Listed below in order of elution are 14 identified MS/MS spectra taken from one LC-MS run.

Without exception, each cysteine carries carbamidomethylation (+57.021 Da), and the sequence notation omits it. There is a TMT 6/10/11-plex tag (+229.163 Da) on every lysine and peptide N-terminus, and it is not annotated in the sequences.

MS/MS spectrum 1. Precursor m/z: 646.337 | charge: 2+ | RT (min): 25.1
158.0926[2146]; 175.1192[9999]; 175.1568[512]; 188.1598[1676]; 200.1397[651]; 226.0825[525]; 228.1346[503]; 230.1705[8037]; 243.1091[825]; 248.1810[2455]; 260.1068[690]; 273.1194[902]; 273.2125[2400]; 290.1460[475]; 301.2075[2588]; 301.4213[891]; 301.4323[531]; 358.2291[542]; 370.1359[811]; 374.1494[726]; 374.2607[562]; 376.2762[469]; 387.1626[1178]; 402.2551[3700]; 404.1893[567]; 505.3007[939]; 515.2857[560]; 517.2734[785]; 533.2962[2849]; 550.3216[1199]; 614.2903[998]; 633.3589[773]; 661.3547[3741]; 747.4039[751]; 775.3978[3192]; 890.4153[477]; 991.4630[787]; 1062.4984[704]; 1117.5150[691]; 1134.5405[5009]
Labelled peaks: 158.0926 (y1-NH3) | 175.1192 (y1) | 200.1397 (internal-NL-CO) | 228.1346 (internal-NL) | 230.1705 (cleaved tag) | 243.1091 (internal-QN) | 260.1068 (internal-MQ) | 273.1194 (y2-NH3) | 273.2125 (a1) | 290.1460 (y2) | 301.2075 (b1) | 374.1494 (internal-MQN) | 374.2607 (a2) | 387.1626 (y3-NH3) | 402.2551 (b2) | 404.1893 (y3) | 505.3007 (a3) | 515.2857 (b3-H2O) | 517.2734 (y4) | 533.2962 (b3) | 614.2903 (y5-NH3) | 633.3589 (a4) | 661.3547 (b4) | 747.4039 (a5) | 775.3978 (b5) | 890.4153 (y7) | 991.4630 (y8)
Suggested sequence: ATMQNLNDR - 0.99
PTMs: only the fixed ones
Observed mass: 1290.659 Da
Order taken from the database: none

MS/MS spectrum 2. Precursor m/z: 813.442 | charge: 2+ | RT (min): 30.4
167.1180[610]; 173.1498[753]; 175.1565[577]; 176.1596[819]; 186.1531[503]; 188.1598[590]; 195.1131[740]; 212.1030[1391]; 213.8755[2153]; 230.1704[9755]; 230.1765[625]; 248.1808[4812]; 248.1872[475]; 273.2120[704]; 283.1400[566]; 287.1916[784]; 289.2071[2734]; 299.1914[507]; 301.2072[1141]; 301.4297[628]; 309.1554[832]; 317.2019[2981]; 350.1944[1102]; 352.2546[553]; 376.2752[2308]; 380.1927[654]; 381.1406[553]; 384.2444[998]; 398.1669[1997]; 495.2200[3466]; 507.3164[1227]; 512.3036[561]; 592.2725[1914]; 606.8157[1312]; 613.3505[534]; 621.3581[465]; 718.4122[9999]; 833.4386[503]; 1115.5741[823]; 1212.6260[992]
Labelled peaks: 230.1704 (cleaved tag) | 283.1400 (internal-PNA) | 289.2071 (a1) | 309.1554 (internal-PPN) | 317.2019 (b1) | 376.2752 (y1) | 380.1927 (internal-PPNA) | 398.1669 (internal-PNAD) | 495.2200 (internal-PPNAD) | 507.3164 (y2) | 592.2725 (internal-PPPNAD) | 606.8157 (y9^2) | 621.3581 (y3) | 718.4122 (y4) | 833.4386 (y5) | 1115.5741 (y8) | 1212.6260 (y9)
Suggested sequence: SPPPNADPNMK - 0.99
PTMs: only the fixed ones
Protein: Far upstream element-binding protein 1 (Fubp1, Q91WJ8)
Position in protein: 411-421
Species: Mus musculus
Observed mass: 1624.869 Da
Order taken from the database: P4-A6

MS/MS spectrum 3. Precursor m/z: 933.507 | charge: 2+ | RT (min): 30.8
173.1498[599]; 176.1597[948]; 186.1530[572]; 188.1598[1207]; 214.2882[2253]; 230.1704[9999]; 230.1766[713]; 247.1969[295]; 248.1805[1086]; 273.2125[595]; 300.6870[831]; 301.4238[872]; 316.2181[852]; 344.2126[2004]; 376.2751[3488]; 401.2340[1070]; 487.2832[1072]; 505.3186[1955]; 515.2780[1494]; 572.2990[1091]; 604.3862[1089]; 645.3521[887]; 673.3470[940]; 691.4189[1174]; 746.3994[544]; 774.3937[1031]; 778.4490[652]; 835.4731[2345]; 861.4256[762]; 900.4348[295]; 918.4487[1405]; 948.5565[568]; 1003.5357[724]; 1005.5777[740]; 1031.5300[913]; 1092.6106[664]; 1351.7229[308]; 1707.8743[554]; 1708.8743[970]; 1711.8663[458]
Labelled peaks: 230.1704 (cleaved tag) | 316.2181 (a1) | 344.2126 (b1) | 376.2751 (y1) | 401.2340 (b2) | 487.2832 (a3) | 505.3186 (y2) | 515.2780 (b3) | 572.2990 (b4) | 604.3862 (y3) | 645.3521 (a5) | 673.3470 (b5) | 691.4189 (y4) | 746.3994 (a6) | 774.3937 (b6) | 778.4490 (y5) | 835.4731 (y6) | 861.4256 (b7) | 900.4348 (b8-H2O) | 918.4487 (b8) | 948.5565 (y7) | 1003.5357 (a9) | 1005.5777 (y8) | 1031.5300 (b9) | 1092.6106 (y9) | 1351.7229 (y12)
Suggested sequence: NGNGTTSGIGSSVEK - 0.99
PTMs: only the fixed ones
Protein: Sodium channel protein type 8 subunit alpha (Scn8a, Q9WTU3)
Position in protein: 1060-1074
Species: Mus musculus
Observed mass: 1864.999 Da
Order taken from the database: none

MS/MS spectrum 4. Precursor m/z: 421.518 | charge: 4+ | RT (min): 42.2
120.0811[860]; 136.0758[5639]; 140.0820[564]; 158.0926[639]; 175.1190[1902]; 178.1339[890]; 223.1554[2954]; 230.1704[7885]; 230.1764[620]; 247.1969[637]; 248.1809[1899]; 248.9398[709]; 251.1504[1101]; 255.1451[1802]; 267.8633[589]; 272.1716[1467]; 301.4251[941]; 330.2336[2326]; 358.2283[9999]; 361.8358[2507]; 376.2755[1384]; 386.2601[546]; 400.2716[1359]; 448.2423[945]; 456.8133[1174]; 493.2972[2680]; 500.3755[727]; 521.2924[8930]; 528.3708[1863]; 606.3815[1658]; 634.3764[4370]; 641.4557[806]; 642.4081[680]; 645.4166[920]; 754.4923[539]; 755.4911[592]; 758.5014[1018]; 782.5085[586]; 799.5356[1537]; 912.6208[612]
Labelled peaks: 136.0758 (immonium Y) | 158.0926 (y1-NH3) | 175.1190 (y1) | 223.1554 (internal-LH-CO) | 230.1704 (cleaved tag) | 251.1504 (internal-LH) | 255.1451 (y2-NH3) | 272.1716 (y2) | 330.2336 (a1) | 358.2283 (b1) | 400.2716 (y5^2) | 456.8133 (y6^2) | 493.2972 (a2) | 521.2924 (b2) | 528.3708 (internal-GLK) | 606.3815 (a3) | 634.3764 (b3) | 641.4557 (internal-IGLK) | 782.5085 (y5-NH3) | 799.5356 (y5) | 912.6208 (y6)
Suggested sequence: QYLHIGLKPR - 0.99
PTMs: only the fixed ones
Protein: Neuroligin-2 (Nlgn2, Q69ZK9)
Position in protein: 579-588
Species: Mus musculus
Observed mass: 1682.043 Da
Order taken from the database: G6-K8

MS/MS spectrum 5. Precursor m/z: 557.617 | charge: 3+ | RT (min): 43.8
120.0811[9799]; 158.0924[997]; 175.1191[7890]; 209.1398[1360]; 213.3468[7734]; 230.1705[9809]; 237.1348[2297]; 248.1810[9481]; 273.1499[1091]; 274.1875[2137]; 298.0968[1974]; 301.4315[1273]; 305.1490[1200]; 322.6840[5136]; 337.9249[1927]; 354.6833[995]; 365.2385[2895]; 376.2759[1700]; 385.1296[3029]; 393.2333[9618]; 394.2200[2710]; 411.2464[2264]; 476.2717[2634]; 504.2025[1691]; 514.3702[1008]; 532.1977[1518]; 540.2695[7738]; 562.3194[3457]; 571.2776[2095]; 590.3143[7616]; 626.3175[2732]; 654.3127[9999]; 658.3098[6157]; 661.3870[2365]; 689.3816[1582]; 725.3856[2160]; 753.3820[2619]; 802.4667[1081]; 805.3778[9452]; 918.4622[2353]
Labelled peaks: 120.0811 (immonium F) | 158.0924 (y1-NH3) | 175.1191 (y1) | 209.1398 (internal-HV-CO) | 230.1705 (cleaved tag) | 237.1348 (internal-HV) | 274.1875 (y2) | 298.0968 (internal-CH) | 365.2385 (a1) | 385.1296 (internal-SCH) | 393.2333 (b1) | 394.2200 (y3-NH3) | 411.2464 (y3) | 476.2717 (b2-CH4SO) | 532.1977 (internal-FSCH) | 540.2695 (b2) | 571.2776 (y4) | 590.3143 (b3-CH4SO) | 626.3175 (a3) | 654.3127 (b3) | 658.3098 (y5) | 689.3816 (b4-CH4SO) | 725.3856 (a4) | 753.3820 (b4) | 802.4667 (b5-CH4SO) | 805.3778 (y6) | 918.4622 (y7)
Suggested sequence: YM(+15.99)NVLFSCHVR - 0.99
PTMs: oxidation on M2
Protein: Unconventional myosin-Id (Myo1d, Q5SYD0)
Position in protein: 854-864
Species: Mus musculus
Observed mass: 1669.829 Da
Order taken from the database: none

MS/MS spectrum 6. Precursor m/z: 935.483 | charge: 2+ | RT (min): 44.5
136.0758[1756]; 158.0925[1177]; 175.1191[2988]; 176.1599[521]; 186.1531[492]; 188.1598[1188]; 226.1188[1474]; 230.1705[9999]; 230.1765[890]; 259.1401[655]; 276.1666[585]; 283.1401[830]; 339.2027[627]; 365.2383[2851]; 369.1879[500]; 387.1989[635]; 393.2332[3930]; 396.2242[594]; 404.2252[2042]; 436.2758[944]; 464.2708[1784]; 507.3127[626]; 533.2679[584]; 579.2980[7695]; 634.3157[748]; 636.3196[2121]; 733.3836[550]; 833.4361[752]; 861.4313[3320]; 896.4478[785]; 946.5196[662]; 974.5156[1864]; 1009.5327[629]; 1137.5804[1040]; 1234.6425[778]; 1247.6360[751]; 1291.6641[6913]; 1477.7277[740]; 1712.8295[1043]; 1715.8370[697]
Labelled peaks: 136.0758 (immonium Y) | 158.0925 (y1-NH3) | 175.1191 (y1) | 226.1188 (internal-PQ) | 230.1705 (cleaved tag) | 259.1401 (y2-NH3) | 276.1666 (y2) | 283.1401 (internal-GPQ) | 339.2027 (internal-PQL) | 365.2383 (a1) | 387.1989 (y3-NH3) | 393.2332 (b1) | 396.2242 (internal-GPQL) | 404.2252 (y3) | 436.2758 (a2) | 464.2708 (b2) | 533.2679 (y4) | 579.2980 (b3) | 634.3157 (y5) | 636.3196 (b4) | 833.4361 (a6) | 861.4313 (b6) | 896.4478 (y7) | 946.5196 (a7) | 974.5156 (b7) | 1009.5327 (y8) | 1137.5804 (b8) | 1234.6425 (y10) | 1291.6641 (y11) | 1477.7277 (y13)
Suggested sequence: YADGPQLYVTEQTR - 0.99
PTMs: only the fixed ones
Protein: Engulfment and cell motility protein 2 (Elmo2, Q8BHL5)
Position in protein: 53-66
Species: Mus musculus
Observed mass: 1868.951 Da
Order taken from the database: P5-Q6

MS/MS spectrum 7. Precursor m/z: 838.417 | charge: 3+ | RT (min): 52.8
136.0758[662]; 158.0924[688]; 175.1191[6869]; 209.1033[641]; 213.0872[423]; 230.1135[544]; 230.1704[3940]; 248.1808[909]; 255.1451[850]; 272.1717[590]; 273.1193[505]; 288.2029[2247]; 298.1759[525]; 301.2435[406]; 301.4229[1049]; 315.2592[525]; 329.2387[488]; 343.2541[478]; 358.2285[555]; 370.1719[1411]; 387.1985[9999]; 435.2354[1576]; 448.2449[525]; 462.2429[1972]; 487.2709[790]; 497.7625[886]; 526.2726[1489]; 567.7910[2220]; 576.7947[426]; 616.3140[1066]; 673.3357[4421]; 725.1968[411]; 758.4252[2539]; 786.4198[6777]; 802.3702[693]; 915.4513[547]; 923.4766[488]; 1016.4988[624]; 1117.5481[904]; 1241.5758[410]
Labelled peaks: 158.0924 (y1-NH3) | 175.1191 (y1) | 209.1033 (internal-HA) | 213.0872 (internal-DP) | 230.1135 (internal-AGT) | 230.1704 (cleaved tag) | 273.1193 (y2-NH3) | 358.2285 (b1) | 370.1719 (y3-NH3) | 387.1985 (y3) | 462.2429 (b6^2) | 487.2709 (b2) | 497.7625 (b7^2) | 526.2726 (b8^2) | 567.7910 (b9-H2O^2) | 576.7947 (b9^2) | 616.3140 (b3) | 673.3357 (b4) | 758.4252 (a5) | 786.4198 (b5) | 802.3702 (y7) | 915.4513 (y8) | 923.4766 (b6) | 1016.4988 (y9) | 1117.5481 (y10)
Suggested sequence: QEEGLHAGTMLTTLTAQDPDR - 0.90
PTMs: only the fixed ones
Protein: Cadherin-2 (Cdh2, P15116)
Position in protein: 506-526
Species: Mus musculus
Observed mass: 2512.229 Da
Order taken from the database: M10-L11, T15-D18, P19-D20

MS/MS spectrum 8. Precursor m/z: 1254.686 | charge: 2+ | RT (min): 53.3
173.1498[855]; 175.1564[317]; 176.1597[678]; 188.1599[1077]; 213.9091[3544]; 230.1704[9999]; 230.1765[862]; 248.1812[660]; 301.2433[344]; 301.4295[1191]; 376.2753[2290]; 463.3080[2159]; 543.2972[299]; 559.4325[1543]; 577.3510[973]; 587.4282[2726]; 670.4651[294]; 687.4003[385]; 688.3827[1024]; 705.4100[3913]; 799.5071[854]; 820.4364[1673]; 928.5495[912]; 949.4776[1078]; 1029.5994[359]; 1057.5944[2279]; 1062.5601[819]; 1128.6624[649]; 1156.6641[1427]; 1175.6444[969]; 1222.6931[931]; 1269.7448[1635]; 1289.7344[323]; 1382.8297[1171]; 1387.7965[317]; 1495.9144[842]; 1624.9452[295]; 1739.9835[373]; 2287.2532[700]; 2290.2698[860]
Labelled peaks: 230.1704 (cleaved tag) | 376.2753 (y1) | 463.3080 (y2) | 559.4325 (a1) | 577.3510 (y3) | 587.4282 (b1) | 670.4651 (b2-CH4SO) | 687.4003 (y4-H2O) | 688.3827 (y4-NH3) | 705.4100 (y4) | 799.5071 (b3-CH4SO) | 820.4364 (y5) | 928.5495 (b4-CH4SO) | 949.4776 (y6) | 1057.5944 (b5-CH4SO) | 1062.5601 (y7) | 1156.6641 (b6-CH4SO) | 1175.6444 (y8) | 1222.6931 (prec-CH4SO^2) | 1269.7448 (b7-CH4SO) | 1382.8297 (b8-CH4SO) | 1387.7965 (y10) | 1495.9144 (b9-CH4SO) | 1624.9452 (b10-CH4SO) | 1739.9835 (b11-CH4SO)
Suggested sequence: KM(+15.99)EEEVLLLEDQNSK - 0.90
PTMs: oxidation on M2
Protein: Myosin-10 (Myh10, Q61879)
Position in protein: 982-996
Species: Mus musculus
Observed mass: 2507.357 Da
Order taken from the database: M2-E5, V6-L7

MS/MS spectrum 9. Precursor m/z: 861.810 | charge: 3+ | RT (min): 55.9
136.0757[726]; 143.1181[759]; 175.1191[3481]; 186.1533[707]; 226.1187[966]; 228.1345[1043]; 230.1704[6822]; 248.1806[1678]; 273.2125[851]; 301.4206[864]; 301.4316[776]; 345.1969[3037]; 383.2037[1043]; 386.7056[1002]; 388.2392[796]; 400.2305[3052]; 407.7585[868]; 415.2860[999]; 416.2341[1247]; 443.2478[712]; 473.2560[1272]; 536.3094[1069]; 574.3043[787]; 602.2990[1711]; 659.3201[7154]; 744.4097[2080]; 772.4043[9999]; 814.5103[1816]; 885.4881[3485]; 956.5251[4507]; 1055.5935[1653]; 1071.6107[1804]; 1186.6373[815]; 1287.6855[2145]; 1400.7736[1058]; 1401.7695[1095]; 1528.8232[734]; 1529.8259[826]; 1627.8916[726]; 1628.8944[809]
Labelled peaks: 175.1191 (y1) | 226.1187 (internal-PQ) | 228.1345 (internal-VQ) | 230.1704 (cleaved tag) | 345.1969 (b1) | 383.2037 (y3-NH3) | 388.2392 (a2) | 400.2305 (y3) | 407.7585 (y5^2) | 415.2860 (internal-GK) | 416.2341 (b2) | 473.2560 (b3) | 536.3094 (y7^2) | 574.3043 (a4) | 602.2990 (b4) | 659.3201 (b5) | 744.4097 (a6) | 772.4043 (b6) | 814.5103 (y5) | 885.4881 (b7) | 956.5251 (b8) | 1055.5935 (b9) | 1071.6107 (y7) | 1186.6373 (y8) | 1287.6855 (y9) | 1400.7736 (y10) | 1401.7695 (y10 iso1) | 1528.8232 (y11) | 1529.8259 (y11 iso1) | 1627.8916 (y12) | 1628.8944 (y12 iso1)
Suggested sequence: DAGEGLLAVQITDQEGKPQR - 0.99
PTMs: only the fixed ones
Protein: Filamin-B (Flnb, Q80X90)
Position in protein: 1546-1565
Species: Mus musculus
Observed mass: 2582.408 Da
Order taken from the database: Q14-E15, G16-K17, P18-Q19

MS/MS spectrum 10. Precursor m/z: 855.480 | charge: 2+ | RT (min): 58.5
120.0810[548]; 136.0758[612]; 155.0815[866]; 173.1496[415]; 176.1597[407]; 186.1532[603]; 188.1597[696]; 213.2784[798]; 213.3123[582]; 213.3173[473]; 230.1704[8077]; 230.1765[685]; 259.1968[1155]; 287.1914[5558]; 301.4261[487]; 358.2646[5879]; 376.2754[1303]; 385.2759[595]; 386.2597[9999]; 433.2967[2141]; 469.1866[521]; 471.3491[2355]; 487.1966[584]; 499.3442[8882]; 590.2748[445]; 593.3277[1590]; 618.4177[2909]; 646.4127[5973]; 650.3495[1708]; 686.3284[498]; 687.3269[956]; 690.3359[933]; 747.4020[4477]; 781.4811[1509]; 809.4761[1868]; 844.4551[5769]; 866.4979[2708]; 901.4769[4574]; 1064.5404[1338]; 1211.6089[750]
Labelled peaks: 120.0810 (immonium F) | 136.0758 (immonium Y) | 155.0815 (internal-GP) | 230.1704 (cleaved tag) | 259.1968 (a1) | 287.1914 (b1) | 358.2646 (a2) | 376.2754 (y1) | 386.2597 (b2) | 433.2967 (y2) | 469.1866 (internal-PPGCG) | 471.3491 (a3) | 499.3442 (b3) | 593.3277 (y3) | 618.4177 (a4) | 646.4127 (b4) | 650.3495 (y4) | 747.4020 (y5) | 781.4811 (a5) | 809.4761 (b5) | 844.4551 (y6) | 866.4979 (b6) | 901.4769 (y7) | 1064.5404 (y8) | 1211.6089 (y9)
Suggested sequence: GVLFYGPPGCGK - 0.99
PTMs: only the fixed ones
Protein: Transitional endoplasmic reticulum ATPase (Vcp, Q01853)
Position in protein: 513-524
Species: Mus musculus
Observed mass: 1708.945 Da
Order taken from the database: none

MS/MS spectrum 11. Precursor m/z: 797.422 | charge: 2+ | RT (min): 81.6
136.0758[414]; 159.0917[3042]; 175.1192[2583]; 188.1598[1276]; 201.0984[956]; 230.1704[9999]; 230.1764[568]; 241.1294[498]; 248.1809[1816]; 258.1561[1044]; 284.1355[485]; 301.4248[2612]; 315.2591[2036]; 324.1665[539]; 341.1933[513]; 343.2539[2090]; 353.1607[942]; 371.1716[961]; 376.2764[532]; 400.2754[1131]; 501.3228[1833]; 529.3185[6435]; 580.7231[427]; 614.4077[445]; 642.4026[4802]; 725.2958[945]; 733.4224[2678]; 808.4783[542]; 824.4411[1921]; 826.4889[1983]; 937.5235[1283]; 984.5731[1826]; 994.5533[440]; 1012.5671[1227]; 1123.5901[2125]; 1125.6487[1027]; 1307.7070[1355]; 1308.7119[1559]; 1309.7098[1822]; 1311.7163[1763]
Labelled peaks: 159.0917 (immonium W) | 175.1192 (y1) | 230.1704 (cleaved tag) | 258.1561 (y2-CH4SO) | 315.2591 (a1) | 343.2539 (b1) | 353.1607 (internal-PSW-H2O) | 371.1716 (internal-PSW) | 400.2754 (b2) | 501.3228 (a3) | 529.3185 (b3) | 614.4077 (a4) | 642.4026 (b4) | 808.4783 (b6-H2O) | 826.4889 (b6) | 984.5731 (a7) | 994.5533 (b7-H2O) | 1012.5671 (b7) | 1125.6487 (b8)
Suggested sequence: LGELPSWIM(+15.99)M(+15.99)R - 0.99
PTMs: oxidation on M9 and oxidation on M10
Protein: ATP synthase F(0) complex subunit f, mitochondrial (Atp5mf, P56135)
Position in protein: 17-27
Species: Mus musculus
Observed mass: 1592.829 Da
Order taken from the database: P5-S6

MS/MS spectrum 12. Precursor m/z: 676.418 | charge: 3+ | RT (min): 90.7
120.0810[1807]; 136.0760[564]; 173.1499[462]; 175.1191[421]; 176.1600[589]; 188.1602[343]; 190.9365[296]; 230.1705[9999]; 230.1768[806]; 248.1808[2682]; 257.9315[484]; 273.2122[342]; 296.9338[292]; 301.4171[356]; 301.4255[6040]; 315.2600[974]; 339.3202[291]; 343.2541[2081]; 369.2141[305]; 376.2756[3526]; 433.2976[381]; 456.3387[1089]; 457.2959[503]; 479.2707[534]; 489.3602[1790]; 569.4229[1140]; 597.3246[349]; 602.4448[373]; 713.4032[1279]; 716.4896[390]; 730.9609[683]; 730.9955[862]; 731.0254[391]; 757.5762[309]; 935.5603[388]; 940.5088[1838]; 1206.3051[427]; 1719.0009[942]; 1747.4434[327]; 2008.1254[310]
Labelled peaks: 230.1705 (cleaved tag) | 315.2600 (a1) | 343.2541 (b1) | 376.2756 (y1) | 457.2959 (b2) | 479.2707 (b7^2) | 489.3602 (y2) | 602.4448 (y3) | 713.4032 (b11^2) | 716.4896 (y4) | 940.5088 (b7-NH3)
Suggested sequence: LNATGRDLLQNLLK - 0.95
PTMs: only the fixed ones
Protein: Cyclin-dependent kinase 5 (Cdk5, P49615)
Position in protein: 255-268
Species: Mus musculus
Observed mass: 2026.232 Da
Order taken from the database: A3-D7, L8-Q10

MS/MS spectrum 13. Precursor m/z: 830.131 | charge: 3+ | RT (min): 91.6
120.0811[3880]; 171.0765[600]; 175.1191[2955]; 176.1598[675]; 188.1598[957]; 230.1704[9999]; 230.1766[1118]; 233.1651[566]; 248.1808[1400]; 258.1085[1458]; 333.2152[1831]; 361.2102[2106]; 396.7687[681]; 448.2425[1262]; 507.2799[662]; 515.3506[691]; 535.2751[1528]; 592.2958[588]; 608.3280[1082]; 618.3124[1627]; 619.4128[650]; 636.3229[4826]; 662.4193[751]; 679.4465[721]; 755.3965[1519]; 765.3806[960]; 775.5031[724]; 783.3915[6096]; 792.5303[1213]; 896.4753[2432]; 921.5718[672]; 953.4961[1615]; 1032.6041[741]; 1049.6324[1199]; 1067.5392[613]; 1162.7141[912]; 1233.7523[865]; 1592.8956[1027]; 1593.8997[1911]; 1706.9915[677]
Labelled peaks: 120.0811 (immonium F) | 175.1191 (y1) | 230.1704 (cleaved tag) | 258.1085 (internal-QE) | 333.2152 (a1) | 361.2102 (b1) | 396.7687 (y4^2) | 448.2425 (b2) | 507.2799 (a3) | 515.3506 (y2-NH3) | 535.2751 (b3) | 608.3280 (a4) | 618.3124 (b4-H2O) | 636.3229 (b4) | 662.4193 (y3-NH3) | 679.4465 (y3) | 755.3965 (a5) | 765.3806 (b5-H2O) | 775.5031 (y4-NH3) | 783.3915 (b5) | 792.5303 (y4) | 896.4753 (b6) | 921.5718 (y5) | 953.4961 (b7) | 1032.6041 (y6-NH3) | 1049.6324 (y6) | 1067.5392 (b8) | 1162.7141 (y7) | 1233.7523 (y8) | 1592.8956 (y12) | 1593.8997 (y12 iso1)
Suggested sequence: MSSTFIGNSTAIQELFKR - 0.99
PTMs: only the fixed ones
Protein: Tubulin beta-3 chain (Tubb3, Q9ERD7)
Position in protein: 363-380
Species: Mus musculus
Observed mass: 2487.371 Da
Order taken from the database: S9-T10, F16-K17

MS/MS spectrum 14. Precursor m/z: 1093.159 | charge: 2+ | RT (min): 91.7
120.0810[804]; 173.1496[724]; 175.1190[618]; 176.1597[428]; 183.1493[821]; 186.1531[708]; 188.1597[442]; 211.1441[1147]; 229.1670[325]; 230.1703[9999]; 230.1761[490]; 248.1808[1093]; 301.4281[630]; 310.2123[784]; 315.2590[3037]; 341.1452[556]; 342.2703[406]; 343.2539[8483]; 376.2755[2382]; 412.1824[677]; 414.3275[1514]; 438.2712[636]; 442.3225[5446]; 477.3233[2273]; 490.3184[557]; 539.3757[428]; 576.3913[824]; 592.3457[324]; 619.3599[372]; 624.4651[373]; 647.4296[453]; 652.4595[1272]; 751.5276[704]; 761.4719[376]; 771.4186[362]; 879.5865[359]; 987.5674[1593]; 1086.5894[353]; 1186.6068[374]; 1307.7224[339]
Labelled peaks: 120.0810 (immonium F) | 183.1493 (internal-PL-CO) | 211.1441 (internal-PL) | 230.1703 (cleaved tag) | 310.2123 (internal-VPL) | 315.2590 (a1) | 341.1452 (internal-PEN) | 343.2539 (b1) | 376.2755 (y1) | 412.1824 (internal-PENA) | 414.3275 (a2) | 438.2712 (internal-PLVQ) | 442.3225 (b2) | 477.3233 (y2) | 539.3757 (b3) | 576.3913 (y3) | 624.4651 (a4) | 647.4296 (y4) | 652.4595 (b4) | 751.5276 (b5) | 761.4719 (y5) | 879.5865 (b6) | 987.5674 (y7)
Suggested sequence: LVPLVQATFPENAVTK - 0.99
PTMs: only the fixed ones
Protein: Ankyrin-1 (Ank1, Q02357)
Position in protein: 1083-1098
Species: Mus musculus
Observed mass: 2184.303 Da
Order taken from the database: A7-F9, P10-E11

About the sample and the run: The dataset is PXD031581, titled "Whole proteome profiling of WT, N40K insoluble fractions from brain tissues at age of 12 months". The sample was obtained from Mus musculus. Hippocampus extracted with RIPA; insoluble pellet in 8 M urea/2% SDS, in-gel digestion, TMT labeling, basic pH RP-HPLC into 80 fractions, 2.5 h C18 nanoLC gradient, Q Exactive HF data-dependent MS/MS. The sample: run type: fraction series; material: hippocampus; time: 12 months of age; extract: RIPA-insoluble fraction (8 M urea, 2% SDS); tmt mix: wild type and N40K transgenic; fraction: 36. Cleaved with trypsin. Fragmentation was carried out by HCD, with Q Exactive HF as the instrument.